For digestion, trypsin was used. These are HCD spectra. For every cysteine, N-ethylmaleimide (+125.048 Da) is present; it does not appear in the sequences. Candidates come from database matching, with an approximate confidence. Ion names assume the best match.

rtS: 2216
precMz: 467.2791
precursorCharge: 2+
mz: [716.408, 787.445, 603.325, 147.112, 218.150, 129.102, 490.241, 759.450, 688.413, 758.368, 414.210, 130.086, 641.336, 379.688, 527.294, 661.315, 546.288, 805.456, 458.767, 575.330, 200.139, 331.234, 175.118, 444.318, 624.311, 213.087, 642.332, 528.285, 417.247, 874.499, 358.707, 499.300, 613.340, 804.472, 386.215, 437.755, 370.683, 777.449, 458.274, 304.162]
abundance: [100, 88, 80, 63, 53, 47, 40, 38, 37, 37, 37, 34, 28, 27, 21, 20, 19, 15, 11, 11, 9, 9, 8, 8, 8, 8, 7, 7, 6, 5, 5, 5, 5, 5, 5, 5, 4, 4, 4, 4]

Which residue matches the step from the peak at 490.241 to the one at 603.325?
Here the gap is 113.084, a match for leucine or isoleucine (L/I) with its residue mass of 113.084.

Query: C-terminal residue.
K, that is, lysine.

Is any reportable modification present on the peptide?
No, there is none to report.

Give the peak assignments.
y1 147.11, y2 218.15, y3 331.23, y4 444.32, y7 777.45, b4 490.24, b5 603.33, b6 716.41, b6 2+ 358.71, b7 787.45, y1-H2O 129.10, y1-NH3 130.09, y2-H2O 200.14, a5 575.33, a6 688.41, a7 759.45, precursor-H2O 2+ 458.27, precursor-NH3 2+ 458.77

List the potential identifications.
RFGEILAK
How sure: 0.99
Probably co-isolated: RAGELNPDELER/3 at m/z 466.90, with y1 175.12, y2 304.16, b4 414.21, y3 417.25, b5 527.29, y4 546.29, b6 641.34, y5 661.32, y6 758.37